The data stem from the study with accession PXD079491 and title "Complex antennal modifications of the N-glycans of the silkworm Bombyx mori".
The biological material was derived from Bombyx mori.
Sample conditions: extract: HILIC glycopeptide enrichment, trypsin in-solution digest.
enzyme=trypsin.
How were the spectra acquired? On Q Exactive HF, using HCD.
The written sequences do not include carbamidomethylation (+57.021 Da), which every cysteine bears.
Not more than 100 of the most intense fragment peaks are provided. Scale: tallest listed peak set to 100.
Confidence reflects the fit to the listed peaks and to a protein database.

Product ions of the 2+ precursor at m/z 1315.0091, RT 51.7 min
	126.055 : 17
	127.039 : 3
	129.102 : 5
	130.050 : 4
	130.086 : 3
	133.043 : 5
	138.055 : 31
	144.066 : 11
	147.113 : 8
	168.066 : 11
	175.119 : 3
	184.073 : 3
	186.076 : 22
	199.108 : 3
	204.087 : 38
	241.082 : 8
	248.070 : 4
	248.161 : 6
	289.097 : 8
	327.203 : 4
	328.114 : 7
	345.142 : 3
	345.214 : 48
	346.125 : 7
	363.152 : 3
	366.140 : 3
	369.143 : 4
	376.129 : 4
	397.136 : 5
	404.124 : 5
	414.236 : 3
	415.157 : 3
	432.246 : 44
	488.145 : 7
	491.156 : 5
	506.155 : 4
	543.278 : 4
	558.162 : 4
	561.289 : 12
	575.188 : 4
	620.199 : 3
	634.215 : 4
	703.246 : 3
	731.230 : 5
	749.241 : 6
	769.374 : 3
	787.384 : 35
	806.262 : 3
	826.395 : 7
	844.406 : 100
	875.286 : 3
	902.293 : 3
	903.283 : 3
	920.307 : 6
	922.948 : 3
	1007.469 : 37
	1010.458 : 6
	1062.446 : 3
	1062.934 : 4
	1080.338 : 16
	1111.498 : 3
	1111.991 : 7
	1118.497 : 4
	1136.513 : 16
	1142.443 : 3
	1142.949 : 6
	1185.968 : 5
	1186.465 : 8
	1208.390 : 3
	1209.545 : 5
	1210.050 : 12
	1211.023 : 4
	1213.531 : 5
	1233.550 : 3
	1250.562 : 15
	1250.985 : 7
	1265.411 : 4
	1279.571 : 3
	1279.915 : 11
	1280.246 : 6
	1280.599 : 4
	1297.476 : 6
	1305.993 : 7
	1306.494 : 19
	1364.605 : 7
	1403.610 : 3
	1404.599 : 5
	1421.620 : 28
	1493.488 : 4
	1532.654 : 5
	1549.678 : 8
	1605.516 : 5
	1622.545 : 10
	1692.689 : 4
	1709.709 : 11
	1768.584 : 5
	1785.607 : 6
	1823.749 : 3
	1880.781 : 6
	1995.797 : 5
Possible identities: {"[+42.0106]-SESCQDGNCQGNNEYGPEESPTK": "high, 99%"}
Modified residues: acetylation on the N-terminus | Elemental formula: C102H153N31O47S2 | Calculated monoisotopic mass: 2627.9977 Da | Precursor error: +2.3 ppm | Matched intensity: 70% | Bonds covered: 21 of 22 | Protein: ELAV (elav, A1Z087) | Protein positions: 2-24 | Measured neutral mass: 2628.004 Da
Fragment matches: 147.113 y1; 248.161 y2; 345.214 y3; 432.246 y4; 561.289 y5; 787.384 y7; 844.406 y8; 1007.469 y9; 1136.513 y10; 1250.562 y11; 1364.605 y12; 1421.620 y13; 1549.678 y14; 1709.709 y15; 1823.749 y16; 1880.781 y17; 1995.797 y18; 1142.443 y20^2; 1185.968 y21^2; 130.050 b1; 346.125 b3; 506.155 b4; 634.215 b5; 749.241 b6; 806.262 b7; 920.307 b8; 1080.338 b9; 1208.390 b10; 1265.411 b11; 1622.545 b14; 1785.607 b15; 129.102 y1-H2O; 130.086 y1-NH3; 327.203 y3-H2O; 414.236 y4-H2O; 543.278 y5-H2O; 769.374 y7-H2O; 826.395 y8-H2O; 1118.497 y10-H2O; 1403.610 y13-H2O; 1404.599 y13-NH3; 1532.654 y14-NH3; 1692.689 y15-NH3; 241.082 b2-H2O; 328.114 b3-H2O; 488.145 b4-H2O; 731.230 b6-H2O; 902.293 b8-H2O; 903.283 b8-NH3; 1605.516 b14-NH3; 1768.584 b15-NH3; 1305.993 p-H2O^2; 1306.494 p-NH3^2; 199.108 int PT; 248.070 int SC; 289.097 int CQ; 376.129 int SCQ; 404.124 int CQD; 415.157 int QDGN; 491.156 int SCQD; 133.043 imm C(cam); 1142.949 y20^2 13C; 1186.465 y21^2 13C